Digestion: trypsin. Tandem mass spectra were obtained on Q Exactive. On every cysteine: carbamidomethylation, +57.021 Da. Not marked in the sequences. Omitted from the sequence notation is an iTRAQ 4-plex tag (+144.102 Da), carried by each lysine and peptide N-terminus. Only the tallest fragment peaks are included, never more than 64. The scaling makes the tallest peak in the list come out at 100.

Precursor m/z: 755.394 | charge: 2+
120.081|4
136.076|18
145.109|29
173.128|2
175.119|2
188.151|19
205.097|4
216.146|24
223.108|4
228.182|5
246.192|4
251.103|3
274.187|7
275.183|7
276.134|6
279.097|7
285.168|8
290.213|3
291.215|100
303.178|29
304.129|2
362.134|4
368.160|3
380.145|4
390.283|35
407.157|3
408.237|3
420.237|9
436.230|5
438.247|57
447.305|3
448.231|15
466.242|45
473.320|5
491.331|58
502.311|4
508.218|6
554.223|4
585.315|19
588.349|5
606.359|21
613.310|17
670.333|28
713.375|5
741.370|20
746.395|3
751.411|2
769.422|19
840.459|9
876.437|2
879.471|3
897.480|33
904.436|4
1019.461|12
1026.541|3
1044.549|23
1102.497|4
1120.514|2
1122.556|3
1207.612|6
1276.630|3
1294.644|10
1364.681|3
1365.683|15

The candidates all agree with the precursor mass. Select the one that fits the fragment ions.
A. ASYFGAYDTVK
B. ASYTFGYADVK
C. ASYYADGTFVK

A. Totals of matched b and y ions: 19 for A, 9 for B and 9 for C.

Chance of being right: 0.99
Fragment ions: 291.215 is y1, 390.283 is y2, 491.331 is y3, 606.359 is y4, 769.422 is y5, 840.459 is y6, 897.480 is y7, 1044.549 is y8, 1207.612 is y9, 1294.644 is y10, 216.146 is b1, 303.178 is b2, 466.242 is b3, 613.310 is b4, 670.333 is b5, 741.370 is b6, 904.436 is b7, 1019.461 is b8, 1120.514 is b9, 274.187 is y1-NH3, 473.320 is y3-H2O, 588.349 is y4-H2O, 751.411 is y5-H2O, 879.471 is y7-H2O, 1026.541 is y8-H2O, 1276.630 is y10-H2O, 285.168 is b2-H2O, 448.231 is b3-H2O, 1102.497 is b9-H2O, 188.151 is a1, 275.183 is a2, 438.247 is a3, 585.315 is a4, 713.375 is a6, 876.437 is a7, 746.395 is precursor-H2O²⁺, 205.097 is internal FG, 223.108 is internal SY-CO, 251.103 is internal SY, 276.134 is internal FGA, 279.097 is internal YD, 362.134 is internal YDT-H2O, 368.160 is internal YFG, 380.145 is internal YDT, 407.157 is internal GAYD, 120.081 is F immonium, 136.076 is Y immonium, 145.109 is intact tag